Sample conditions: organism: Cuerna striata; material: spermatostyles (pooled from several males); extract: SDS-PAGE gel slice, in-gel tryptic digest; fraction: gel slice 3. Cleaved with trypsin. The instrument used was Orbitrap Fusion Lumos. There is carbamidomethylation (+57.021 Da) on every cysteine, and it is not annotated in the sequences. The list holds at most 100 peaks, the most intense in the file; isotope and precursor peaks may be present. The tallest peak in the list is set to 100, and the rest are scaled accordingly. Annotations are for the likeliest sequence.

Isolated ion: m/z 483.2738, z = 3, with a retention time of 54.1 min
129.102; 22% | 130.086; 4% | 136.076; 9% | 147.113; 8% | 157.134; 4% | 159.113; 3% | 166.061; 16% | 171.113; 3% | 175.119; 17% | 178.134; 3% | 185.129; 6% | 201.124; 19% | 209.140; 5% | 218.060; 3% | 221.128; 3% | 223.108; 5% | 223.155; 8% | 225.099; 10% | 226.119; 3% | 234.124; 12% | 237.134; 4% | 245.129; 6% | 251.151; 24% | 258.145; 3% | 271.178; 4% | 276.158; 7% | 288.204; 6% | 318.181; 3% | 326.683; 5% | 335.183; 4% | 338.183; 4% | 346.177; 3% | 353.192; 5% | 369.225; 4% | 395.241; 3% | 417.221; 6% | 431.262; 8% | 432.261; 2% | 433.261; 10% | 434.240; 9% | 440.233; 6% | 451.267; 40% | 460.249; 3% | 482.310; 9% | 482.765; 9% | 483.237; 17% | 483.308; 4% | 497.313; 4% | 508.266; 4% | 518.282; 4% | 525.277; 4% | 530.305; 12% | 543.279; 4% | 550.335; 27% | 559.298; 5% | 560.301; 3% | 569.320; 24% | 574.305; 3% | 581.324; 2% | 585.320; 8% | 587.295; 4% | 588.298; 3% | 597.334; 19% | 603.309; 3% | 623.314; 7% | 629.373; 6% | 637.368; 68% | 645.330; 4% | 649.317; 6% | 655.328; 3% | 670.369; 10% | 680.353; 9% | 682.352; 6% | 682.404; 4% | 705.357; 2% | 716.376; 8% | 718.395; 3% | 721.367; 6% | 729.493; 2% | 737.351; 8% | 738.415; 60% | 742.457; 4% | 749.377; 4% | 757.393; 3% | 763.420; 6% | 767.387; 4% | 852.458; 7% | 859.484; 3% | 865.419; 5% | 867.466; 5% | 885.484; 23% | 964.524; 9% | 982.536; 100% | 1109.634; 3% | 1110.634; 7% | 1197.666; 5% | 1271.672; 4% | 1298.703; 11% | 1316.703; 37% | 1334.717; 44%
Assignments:
175.119 → y1
288.204 → y2
451.267 → y3
550.335 → y4
637.368 → y5
738.415 → y6
885.484 → y7
982.536 → y8
1110.634 → y9
1197.666 → y10
1334.717 → y11
251.151 → b2
338.183 → b3
271.178 → y2-NH3
434.240 → y3-NH3
867.466 → y7-H2O
964.524 → y8-H2O
1316.703 → y11-H2O
223.155 → a2
225.099 → int(HS)
245.129 → int(PF)
335.183 → int(HSK-H2O)
346.177 → int(PFT)
353.192 → int(HSK)
136.076 → Y immonium
Sequence: IHSKPFTSVYIR
Match probability: 0.99
Modifications: none | Calculated mass: 1446.7983 Da | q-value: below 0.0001 | Source protein: Uncharacterized protein (g.29255, A0A1B6FNW6) | Observed mass: 1446.800 Da | Order not shown by the fragments: none